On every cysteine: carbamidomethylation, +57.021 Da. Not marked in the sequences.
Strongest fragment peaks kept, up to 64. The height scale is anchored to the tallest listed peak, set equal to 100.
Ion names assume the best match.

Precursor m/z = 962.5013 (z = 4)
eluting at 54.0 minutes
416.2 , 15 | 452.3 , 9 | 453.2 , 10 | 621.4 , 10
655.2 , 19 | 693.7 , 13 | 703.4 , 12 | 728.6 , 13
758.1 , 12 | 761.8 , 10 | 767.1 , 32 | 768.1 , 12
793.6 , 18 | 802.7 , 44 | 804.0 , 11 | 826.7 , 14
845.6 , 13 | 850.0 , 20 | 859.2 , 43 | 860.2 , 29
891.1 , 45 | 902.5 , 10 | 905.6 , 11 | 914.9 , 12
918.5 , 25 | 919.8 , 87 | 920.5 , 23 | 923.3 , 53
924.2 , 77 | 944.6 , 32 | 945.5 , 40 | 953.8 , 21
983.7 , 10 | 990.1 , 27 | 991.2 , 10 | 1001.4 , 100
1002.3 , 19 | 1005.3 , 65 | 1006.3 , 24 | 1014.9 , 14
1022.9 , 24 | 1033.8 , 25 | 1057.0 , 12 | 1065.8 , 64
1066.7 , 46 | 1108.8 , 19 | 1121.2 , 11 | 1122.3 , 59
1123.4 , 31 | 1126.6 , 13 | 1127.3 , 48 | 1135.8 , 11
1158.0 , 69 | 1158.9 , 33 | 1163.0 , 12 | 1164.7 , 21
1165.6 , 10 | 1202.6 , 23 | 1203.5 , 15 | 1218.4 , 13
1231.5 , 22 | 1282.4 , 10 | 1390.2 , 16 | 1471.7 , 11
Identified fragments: {"416.2": "y_4", "728.6": "y_7 +AIK", "655.2": "y_12 2+", "826.7": "y_15 2+ +ETL", "891.1": "y_16 2+ +E", "919.8": "y_17 2+ +G", "1001.4": "y_18 2+ +Y", "1065.8": "y_19 2+ +E", "1122.3": "y_20 2+ +L", "1158.0": "y_21 2+ +A", "1231.5": "y_22 2+ +F", "1471.7": "y_26 2+", "621.4": "b_6", "905.6": "b_9 +GQV", "453.2": "b_9 2+", "693.7": "b_13 2+", "767.1": "b_14 2+ +F", "802.7": "b_15 2+ +A", "859.2": "b_16 2+ +L", "923.3": "b_17 2+ +E", "1005.3": "b_18 2+ +Y", "1033.8": "b_19 2+ +G", "1163.0": "b_21 2+ +EE"}
Possible peptides:
1. KPGKLPGQVYSETFALEYGEETLTVHQDAIKPGSR picked at isotope +1 - 0.60
2. KPGKLPGQVYSETFALEYGEETLTVHQ[Deamidated]DAIKPGSR - 0.10

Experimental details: Organism: Cutibacterium granulosum DSM 20700. The sample was digested using trypsin. Fragmentation by CID; spectra measured on Orbitrap Fusion Lumos. Fragment masses are of low resolution, good to about 0.5 m/z.